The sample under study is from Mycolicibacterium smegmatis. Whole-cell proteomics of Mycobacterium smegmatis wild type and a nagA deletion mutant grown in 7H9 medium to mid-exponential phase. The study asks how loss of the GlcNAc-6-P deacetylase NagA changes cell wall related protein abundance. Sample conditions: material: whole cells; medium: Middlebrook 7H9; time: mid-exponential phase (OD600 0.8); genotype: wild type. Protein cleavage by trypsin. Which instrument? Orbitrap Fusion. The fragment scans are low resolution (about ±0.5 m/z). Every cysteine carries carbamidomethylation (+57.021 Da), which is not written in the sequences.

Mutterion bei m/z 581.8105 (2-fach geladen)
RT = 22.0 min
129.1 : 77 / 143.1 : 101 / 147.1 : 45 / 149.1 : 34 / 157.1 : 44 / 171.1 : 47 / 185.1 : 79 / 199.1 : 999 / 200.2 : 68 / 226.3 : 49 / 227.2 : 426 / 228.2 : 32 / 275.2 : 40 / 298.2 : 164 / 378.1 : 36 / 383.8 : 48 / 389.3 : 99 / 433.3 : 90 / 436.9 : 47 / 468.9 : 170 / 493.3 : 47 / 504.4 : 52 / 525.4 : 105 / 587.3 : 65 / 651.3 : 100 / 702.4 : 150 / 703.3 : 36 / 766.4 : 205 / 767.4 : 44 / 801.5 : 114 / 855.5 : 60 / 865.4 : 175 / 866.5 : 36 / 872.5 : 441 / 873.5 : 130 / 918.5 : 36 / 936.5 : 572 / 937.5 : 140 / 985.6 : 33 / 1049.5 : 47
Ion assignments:
ion	m/z
a2+	199.1
y8+	936.5
b2+	227.2
y6+	766.4
y7+	865.4
y8++	468.9
b3+	298.2
y8+ M+1	937.5
y9++	525.4
y5+	651.3
y3+	389.3
y7++	433.3
y1-H2O+	129.1
y4+	504.4
y6++	383.8
y9+	1049.5
y1+	147.1
y6+ M+1	767.4
y2+	275.2
y8-H2O+	918.5
y7+ M+1	866.5
What it could be:
* IIAVDM(ox)DNKK (0.99)
Calculated monoisotopic mass: 1161.6064 Da; Neutral mass: 1161.606 Da